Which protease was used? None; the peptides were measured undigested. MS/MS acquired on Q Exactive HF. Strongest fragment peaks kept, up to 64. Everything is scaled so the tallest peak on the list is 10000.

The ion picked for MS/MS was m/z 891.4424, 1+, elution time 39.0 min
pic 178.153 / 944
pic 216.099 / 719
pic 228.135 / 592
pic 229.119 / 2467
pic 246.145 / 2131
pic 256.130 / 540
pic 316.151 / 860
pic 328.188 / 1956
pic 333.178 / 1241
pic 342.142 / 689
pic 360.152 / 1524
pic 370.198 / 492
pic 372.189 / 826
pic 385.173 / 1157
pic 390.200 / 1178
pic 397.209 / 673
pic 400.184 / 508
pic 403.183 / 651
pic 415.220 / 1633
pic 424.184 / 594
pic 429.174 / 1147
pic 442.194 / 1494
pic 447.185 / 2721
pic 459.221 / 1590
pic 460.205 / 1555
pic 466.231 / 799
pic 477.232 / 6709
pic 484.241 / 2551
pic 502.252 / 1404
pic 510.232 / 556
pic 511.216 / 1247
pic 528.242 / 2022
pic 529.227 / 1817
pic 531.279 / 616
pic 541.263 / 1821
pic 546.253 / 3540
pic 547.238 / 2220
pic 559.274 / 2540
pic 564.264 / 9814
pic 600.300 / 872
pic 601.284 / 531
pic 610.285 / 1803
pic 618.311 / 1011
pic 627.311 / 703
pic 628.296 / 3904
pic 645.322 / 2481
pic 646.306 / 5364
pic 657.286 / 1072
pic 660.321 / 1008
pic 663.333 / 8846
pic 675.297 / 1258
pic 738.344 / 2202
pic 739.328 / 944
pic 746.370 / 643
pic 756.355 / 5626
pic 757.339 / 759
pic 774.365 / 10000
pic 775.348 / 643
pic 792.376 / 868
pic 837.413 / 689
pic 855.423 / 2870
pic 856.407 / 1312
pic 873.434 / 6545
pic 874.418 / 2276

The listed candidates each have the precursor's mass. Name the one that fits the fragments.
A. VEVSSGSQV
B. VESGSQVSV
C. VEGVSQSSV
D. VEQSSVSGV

Choice A (VEVSSGSQV). Matched b and y ions by option: 14 for A, 6 for B, 5 for C and 4 for D.

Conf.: almost certain
Peak identities: 216.10 is int. SQ; 228.14 is y2-H2O; 229.12 is b2; 246.15 is y2; 316.15 is int. EVS; 328.19 is b3; 333.18 is y3; 360.15 is int. SGSQ; 372.19 is y4-H2O; 390.20 is y4; 397.21 is b4-H2O; 403.18 is int. EVSS; 415.22 is b4; 459.22 is y5-H2O; 460.21 is y5-NH3; 477.23 is y5; 484.24 is b5-H2O; 502.25 is b5; 531.28 is a6; 541.26 is b6-H2O; 546.25 is y6-H2O; 547.24 is y6-NH3; 559.27 is b6; 564.26 is y6; 618.31 is a7; 628.30 is b7-H2O; 645.32 is y7-H2O; 646.31 is b7; 663.33 is y7; 746.37 is a8; 756.36 is b8-H2O; 757.34 is b8-NH3; 774.37 is b8; 775.35 is y8-NH3; 792.38 is y8; 873.43 is p-H2O; 874.42 is p-NH3